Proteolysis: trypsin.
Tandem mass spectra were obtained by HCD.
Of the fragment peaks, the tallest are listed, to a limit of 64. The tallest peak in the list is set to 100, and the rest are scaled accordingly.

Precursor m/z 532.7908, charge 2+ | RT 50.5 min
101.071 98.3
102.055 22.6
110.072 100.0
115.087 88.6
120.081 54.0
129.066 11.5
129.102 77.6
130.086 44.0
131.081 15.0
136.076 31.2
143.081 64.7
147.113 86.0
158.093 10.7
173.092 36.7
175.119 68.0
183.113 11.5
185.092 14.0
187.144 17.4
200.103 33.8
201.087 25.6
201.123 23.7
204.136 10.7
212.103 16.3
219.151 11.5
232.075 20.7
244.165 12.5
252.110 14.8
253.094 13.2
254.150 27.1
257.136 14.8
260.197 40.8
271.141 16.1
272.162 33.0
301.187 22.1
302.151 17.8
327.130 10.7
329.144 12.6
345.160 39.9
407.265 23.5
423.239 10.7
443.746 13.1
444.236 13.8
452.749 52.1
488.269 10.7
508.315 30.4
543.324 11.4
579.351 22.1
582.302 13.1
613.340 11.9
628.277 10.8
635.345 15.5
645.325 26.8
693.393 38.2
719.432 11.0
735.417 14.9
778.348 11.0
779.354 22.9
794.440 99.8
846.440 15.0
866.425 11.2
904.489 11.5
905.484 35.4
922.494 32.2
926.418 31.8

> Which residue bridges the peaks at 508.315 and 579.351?
For a gap of 71.036, the match is alanine (A), with residue mass 71.037.

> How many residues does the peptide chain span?
10 amino acid residues.

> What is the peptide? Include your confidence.
AAQTNATFLK [0.99]

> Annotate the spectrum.
y1 147.113; y2 260.197; y3 407.265; y4 508.315; y5 579.351; y6 693.393; y7 794.440; y8 922.494; b2 143.081; b3 271.141; y1-H2O 129.102; y1-NH3 130.086; y8-H2O 904.489; y8-H2O 2+ 452.749; y9-H2O 2+ 488.269; a2 115.087; int(AT) 173.092; int(AQ) 200.103; Imm-Q 101.071; Imm-F 120.081

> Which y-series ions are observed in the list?
y1, y2, y3, y4, y5, y6, y7 and y8.

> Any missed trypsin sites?
Count: 0.

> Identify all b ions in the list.
b2 and b3.